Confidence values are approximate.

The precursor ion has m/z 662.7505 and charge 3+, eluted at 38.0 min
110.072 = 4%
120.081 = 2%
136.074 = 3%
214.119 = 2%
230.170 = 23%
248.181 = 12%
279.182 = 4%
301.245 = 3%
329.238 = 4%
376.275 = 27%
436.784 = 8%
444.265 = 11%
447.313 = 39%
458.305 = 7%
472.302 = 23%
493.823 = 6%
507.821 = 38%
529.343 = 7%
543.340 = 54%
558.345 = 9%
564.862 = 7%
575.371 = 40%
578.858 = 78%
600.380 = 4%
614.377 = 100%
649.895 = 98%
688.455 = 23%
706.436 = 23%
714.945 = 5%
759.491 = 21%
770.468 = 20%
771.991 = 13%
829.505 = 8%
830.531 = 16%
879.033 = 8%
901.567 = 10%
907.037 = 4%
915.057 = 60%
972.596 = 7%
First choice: (tmt)-VDK(tmt)AAAAAAALQAK(tmt) (prob. 99%)
PTMs: a TMT 6/10/11-plex tag on the N-terminus, a TMT 6/10/11-plex tag on K3 and a TMT 6/10/11-plex tag on K14
Mass error: +2.8 ppm
From protein: Large ribosomal subunit protein uL4 (RPL4, P36578)
Protein positions: 351-364
Protein's organism: Homo sapiens
Neutral mass: 1985.230 Da
Order taken from the database: K3-A4
Explained peaks: b9(2+) at 614.38 | b10(2+) at 649.90 | b8(2+) at 578.86 | b7(2+) at 543.34 | y3 at 575.37 | y2 at 447.31 | b6(2+) at 507.82 | y1 at 376.28 | b11(2+) at 706.44 | cleaved tag at 230.17 | b5(2+) at 472.30 | y4 at 688.46 | y5 at 759.49 | b12(2+) at 770.47 | y6 at 830.53 | y12(2+) at 771.99 | b2 at 444.27 | y7 at 901.57 | y3-NH3 at 558.35 | b4(2+) at 436.78 | y13(2+) at 829.51 | y8 at 972.60 | b1 at 329.24 | a1 at 301.25 | int(AAA) at 214.12

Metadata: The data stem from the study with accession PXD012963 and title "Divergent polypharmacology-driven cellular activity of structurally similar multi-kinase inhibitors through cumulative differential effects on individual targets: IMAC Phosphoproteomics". The biological material was derived from Homo sapiens. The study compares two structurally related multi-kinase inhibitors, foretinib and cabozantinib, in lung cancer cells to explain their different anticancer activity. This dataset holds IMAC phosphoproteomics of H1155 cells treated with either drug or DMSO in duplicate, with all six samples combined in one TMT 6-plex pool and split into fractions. The proteins were cleaved with trypsin. Instrument of acquisition: Q Exactive.